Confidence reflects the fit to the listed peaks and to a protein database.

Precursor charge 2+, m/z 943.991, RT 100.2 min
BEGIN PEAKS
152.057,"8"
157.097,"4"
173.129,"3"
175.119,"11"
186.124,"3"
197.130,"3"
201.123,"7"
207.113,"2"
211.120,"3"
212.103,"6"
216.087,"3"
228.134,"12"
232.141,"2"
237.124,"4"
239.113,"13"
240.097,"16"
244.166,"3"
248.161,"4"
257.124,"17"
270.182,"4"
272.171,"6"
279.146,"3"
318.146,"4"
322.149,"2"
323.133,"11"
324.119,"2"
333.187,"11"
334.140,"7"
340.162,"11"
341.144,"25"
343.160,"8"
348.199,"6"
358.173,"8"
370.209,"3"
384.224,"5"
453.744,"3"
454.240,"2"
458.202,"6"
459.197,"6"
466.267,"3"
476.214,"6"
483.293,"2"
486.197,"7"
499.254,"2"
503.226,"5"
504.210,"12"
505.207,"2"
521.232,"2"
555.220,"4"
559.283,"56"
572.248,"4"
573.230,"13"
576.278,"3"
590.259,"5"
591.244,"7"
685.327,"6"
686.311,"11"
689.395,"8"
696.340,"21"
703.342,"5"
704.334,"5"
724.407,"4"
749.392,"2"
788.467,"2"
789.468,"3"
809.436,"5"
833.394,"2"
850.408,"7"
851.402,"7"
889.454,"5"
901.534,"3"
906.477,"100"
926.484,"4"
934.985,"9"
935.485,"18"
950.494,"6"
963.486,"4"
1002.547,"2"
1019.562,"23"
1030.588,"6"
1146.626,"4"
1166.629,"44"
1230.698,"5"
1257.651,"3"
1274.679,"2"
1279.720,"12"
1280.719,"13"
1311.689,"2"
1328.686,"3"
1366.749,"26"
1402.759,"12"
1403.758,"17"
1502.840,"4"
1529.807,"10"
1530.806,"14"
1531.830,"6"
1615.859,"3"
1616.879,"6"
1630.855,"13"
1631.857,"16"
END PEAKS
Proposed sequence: QQTYSIFLPIHPETGR
ID confidence: 0.99
Modifications: none | Chemical formula: C86H131N23O25 | Theoretical neutral mass: 1885.9686 Da | Intensity explained: 64% | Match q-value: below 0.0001 | Species: Ruegeria pomeroyi | Observed mass: 1885.967 Da | Residues whose order the peaks leave open: P9-I10, P12-E13
Fragment annotation: internal SI-CO (173.129) | y1 (175.119) | internal SI (201.123) | y2 (232.141) | b2-H2O (239.113) | b2-NH3 (240.097) | b2 (257.124) | y3 (333.187) | b3-H2O (340.162) | b3-NH3 (341.144) | b3 (358.173) | y8(2+) (453.744) | b4-H2O (503.226) | b4-NH3 (504.210) | b4 (521.232) | y5 (559.283) | b5-H2O (590.259) | b5-NH3 (591.244) | y6 (696.340) | b6-H2O (703.342) | b7-H2O (850.408) | y8-NH3 (889.454) | y8 (906.477) | precursor-H2O(2+) (934.985) | precursor-NH3(2+) (935.485) | b8-H2O (963.486) | y9 (1019.562) | y10 (1166.629) | y11 (1279.720) | y11 isotope (1280.719) | b11 (1328.686) | y12 (1366.749) | y13 (1529.807) | y13 isotope (1530.806) | y14 (1630.855) | y14 isotope (1631.857)
Probable co-eluting peptide: GVINVGDSIEIVGIRDTK (2+), giving b2 (157.097) | y2 (248.161) | b3 (270.182) | b4 (384.224) | b5 (483.293) | y6 (689.395) | y9 (1030.588) | y11 (1230.698) | y13 (1402.759) | y15 (1615.859)

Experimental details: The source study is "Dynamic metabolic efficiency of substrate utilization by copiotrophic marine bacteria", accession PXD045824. Species in the dataset: Alteromonas macleodii and Ruegeria pomeroyi DSS-3. Recorded for this sample: strain: DSS-3; material: cells; medium: glucose + acetate. Cleaved with trypsin. Acquired on Orbitrap Fusion.